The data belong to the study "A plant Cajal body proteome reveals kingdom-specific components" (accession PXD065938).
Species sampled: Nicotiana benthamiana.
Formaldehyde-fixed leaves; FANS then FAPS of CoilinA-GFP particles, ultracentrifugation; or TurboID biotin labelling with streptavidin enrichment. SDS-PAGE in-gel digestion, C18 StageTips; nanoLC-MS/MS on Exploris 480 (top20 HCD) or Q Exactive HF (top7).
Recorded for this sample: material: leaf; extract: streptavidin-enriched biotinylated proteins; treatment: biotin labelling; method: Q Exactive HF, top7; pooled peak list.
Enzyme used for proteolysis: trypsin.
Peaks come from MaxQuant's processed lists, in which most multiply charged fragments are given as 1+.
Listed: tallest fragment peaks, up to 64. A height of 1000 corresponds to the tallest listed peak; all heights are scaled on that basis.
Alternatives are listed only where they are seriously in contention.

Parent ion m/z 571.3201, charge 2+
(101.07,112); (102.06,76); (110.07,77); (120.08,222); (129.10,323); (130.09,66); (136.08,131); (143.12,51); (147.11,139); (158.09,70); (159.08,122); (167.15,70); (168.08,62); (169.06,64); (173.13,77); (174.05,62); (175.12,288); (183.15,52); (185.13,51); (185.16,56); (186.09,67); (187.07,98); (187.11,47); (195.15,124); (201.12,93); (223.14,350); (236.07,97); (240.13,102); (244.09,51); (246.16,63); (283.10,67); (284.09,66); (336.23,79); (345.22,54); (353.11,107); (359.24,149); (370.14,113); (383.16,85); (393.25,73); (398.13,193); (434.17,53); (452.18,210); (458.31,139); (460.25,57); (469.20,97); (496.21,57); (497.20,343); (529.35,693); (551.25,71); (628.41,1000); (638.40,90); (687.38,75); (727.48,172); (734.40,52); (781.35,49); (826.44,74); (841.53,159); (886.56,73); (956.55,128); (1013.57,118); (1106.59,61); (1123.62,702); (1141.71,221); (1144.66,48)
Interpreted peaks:
- a1, 101.07
- a2, 158.09
- b2-H2O, 168.08
- b2-NH3, 169.06
- y1, 175.12
- internal-LA, 185.13
- b2, 186.09
- y2, 246.16
- b3-H2O, 283.10
- b3-NH3, 284.09
- y3, 359.24
- b4-NH3, 398.13
- y4, 458.31
- b5-H2O, 496.21
- b5-NH3, 497.20
- y5, 529.35
- y6, 628.41
- y7, 727.48
- y8, 841.53
- y9, 956.55
- y10, 1013.57
Peptide call: QGDNVVAVLAR (0.99)
Calculated monoisotopic mass: 1140.6251 Da; Error: +0.5 ppm; Intensity explained: 45%; Backbone bonds with an ion: 10 of 10; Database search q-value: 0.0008; Observed mass: 1140.626 Da; Stretches of unproven order: none